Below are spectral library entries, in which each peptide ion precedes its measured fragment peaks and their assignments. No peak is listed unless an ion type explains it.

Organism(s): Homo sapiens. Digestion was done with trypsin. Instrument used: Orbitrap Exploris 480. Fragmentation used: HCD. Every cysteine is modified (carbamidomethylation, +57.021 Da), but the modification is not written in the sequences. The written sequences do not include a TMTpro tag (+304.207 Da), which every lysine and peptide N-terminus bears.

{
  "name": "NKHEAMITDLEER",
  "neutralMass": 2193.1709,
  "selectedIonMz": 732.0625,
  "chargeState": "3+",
  "msms": [[110.071, 140, "immonium H"], [112.087, 71, "immonium R-NH3"], [158.092, 67, "y1-NH3"], [175.119, 820, "y1"], [287.134, 74, "y2-NH3"], [304.161, 752, "y2"], [305.214, 252, "whole tag"], [419.257, 180, "b1"], [426.283, 126, "b2²⁺"], [433.203, 45, "y3"], [494.812, 321, "b3²⁺"], [546.287, 999, "y4"], [559.333, 356, "b4²⁺"], [594.852, 329, "b5²⁺"], [660.371, 356, "b6²⁺"], [661.314, 88, "y5"], [716.913, 137, "b7²⁺"], [726.059, 105, "prec-H2O³⁺"], [762.360, 246, "y6"], [815.943, 49, "b9-H2O²⁺"], [824.950, 541, "b9²⁺"], [875.445, 272, "y7"], [881.492, 64, "b10²⁺"], [888.467, 155, "y12²⁺"], [946.014, 187, "b11²⁺"], [1006.485, 308, "y8"], [1077.523, 698, "y9"], [1188.549, 54, "y10-H2O"], [1206.565, 403, "y10"], [1343.625, 291, "y11"]]
}
Conf.: near certain

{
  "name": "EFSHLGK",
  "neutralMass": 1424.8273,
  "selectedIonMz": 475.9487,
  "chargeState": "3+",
  "msms": [[110.071, 999, "immonium H"], [120.081, 281, "immonium F"], [305.214, 195, "whole tag"], [379.745, 35, "y4²⁺"], [394.206, 24, "b4-H2O²⁺"], [403.211, 67, "b4²⁺"], [406.260, 25, "a1"], [434.256, 100, "b1"], [451.319, 130, "y1"], [508.341, 456, "y2"], [581.324, 144, "b2"], [621.424, 225, "y3"], [640.362, 78, "a3"], [650.343, 129, "b3-H2O"], [668.356, 533, "b3"], [777.420, 29, "a4"], [805.419, 61, "b4"]]
}
Conf.: near certain

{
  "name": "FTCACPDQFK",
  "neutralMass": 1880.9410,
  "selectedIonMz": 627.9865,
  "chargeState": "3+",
  "msms": [[120.080, 418, "immonium F"], [185.092, 144, "int. PD-CO"], [213.086, 275, "int. PD"], [305.213, 284, "whole tag"], [341.145, 228, "int. PDQ"], [373.116, 76, "int. CPD"], [424.288, 49, "a1"], [451.319, 999, "y1"], [452.283, 283, "b1"], [469.766, 110, "y5²⁺"], [535.317, 98, "b2-H2O"], [553.328, 333, "b2"], [598.387, 452, "y2"], [685.365, 143, "a3"], [709.419, 205, "y3-NH3"], [713.359, 541, "b3"], [726.445, 223, "y3"], [756.401, 247, "a4"], [784.396, 495, "b4"], [824.444, 60, "y4-NH3"], [841.472, 158, "y4"], [916.432, 346, "a5"], [938.523, 317, "y5"], [944.425, 227, "b5"], [1156.504, 60, "b7"]]
}
Conf.: near certain